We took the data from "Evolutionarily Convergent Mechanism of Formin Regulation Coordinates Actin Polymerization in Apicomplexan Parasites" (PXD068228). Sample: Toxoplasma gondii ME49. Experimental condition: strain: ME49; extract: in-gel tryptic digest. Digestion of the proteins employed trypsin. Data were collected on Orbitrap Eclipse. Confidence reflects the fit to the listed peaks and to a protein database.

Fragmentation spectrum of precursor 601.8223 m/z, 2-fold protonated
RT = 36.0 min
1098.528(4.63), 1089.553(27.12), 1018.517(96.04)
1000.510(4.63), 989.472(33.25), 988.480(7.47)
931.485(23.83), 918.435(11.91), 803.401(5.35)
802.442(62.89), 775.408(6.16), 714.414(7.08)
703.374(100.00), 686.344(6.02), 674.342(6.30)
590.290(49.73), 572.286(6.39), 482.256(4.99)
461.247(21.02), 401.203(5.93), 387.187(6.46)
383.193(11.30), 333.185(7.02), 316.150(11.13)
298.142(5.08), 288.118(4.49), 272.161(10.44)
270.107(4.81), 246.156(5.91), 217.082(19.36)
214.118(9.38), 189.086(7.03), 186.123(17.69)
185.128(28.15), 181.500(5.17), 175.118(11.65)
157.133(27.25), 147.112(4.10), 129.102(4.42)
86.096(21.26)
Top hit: LASEVLEQSAR (secure, 99%)
PTMs: none
Elemental formula: C50H87N15O19
Monoisotopic mass: 1201.6303 Da
Bonds covered: 10 of 10
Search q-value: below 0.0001
Source protein: HEAT repeat-containing protein 1 (TGME49_311030, A0A125YY44)
Organism: Toxoplasma gondii
Assigned peaks:
* 175.118 = y_1
* 246.156 = y_2
* 333.185 = y_3
* 461.247 = y_4
* 590.290 = y_5
* 703.374 = y_6
* 802.442 = y_7
* 931.485 = y_8
* 1018.517 = y_9
* 1089.553 = y_10
* 185.128 = b_2
* 272.161 = b_3
* 401.203 = b_4
* 686.344 = y_6-NH3
* 1000.510 = y_9-H2O
* 383.193 = b_4-H2O
* 482.256 = b_5-H2O
* 157.133 = a_2
* 189.086 = int SE-CO
* 217.082 = int SE
* 270.107 = int ASE-H2O
* 288.118 = int ASE
* 298.142 = int SEV-H2O
* 316.150 = int SEV
* 387.187 = int ASEV
* 86.096 = immonium L/I